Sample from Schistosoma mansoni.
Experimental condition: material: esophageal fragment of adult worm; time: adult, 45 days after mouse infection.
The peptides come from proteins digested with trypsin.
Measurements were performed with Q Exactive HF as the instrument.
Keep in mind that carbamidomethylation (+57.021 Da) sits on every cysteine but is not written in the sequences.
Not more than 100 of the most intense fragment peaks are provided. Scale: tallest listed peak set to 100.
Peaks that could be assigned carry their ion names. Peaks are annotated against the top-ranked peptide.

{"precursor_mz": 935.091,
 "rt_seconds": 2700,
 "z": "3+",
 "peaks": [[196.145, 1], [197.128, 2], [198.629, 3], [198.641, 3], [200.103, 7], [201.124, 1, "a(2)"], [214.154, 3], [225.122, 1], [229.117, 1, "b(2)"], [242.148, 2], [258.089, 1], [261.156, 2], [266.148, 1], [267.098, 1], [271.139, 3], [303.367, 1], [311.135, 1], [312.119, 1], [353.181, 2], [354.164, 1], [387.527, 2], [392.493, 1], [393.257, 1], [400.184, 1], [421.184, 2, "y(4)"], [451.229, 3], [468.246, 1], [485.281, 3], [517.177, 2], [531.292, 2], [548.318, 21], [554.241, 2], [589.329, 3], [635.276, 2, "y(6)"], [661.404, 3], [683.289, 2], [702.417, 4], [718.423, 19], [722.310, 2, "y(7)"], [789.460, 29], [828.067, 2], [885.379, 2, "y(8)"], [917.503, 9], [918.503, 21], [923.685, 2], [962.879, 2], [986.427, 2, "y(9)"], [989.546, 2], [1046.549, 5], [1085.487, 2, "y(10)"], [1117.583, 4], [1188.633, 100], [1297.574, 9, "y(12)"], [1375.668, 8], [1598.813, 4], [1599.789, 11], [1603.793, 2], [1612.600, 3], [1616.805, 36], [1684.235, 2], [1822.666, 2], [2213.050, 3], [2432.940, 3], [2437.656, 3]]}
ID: IDPSVTM(+15.99)M(+15.99)QVEDKPDVTYSDVGGCK, probability 90%
Mods: oxidation on M7 and oxidation on M8 | Chemical formula: C116H187N29O45S3 | Explained intensity: 6% | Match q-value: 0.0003 | Observed mass: 2802.251 Da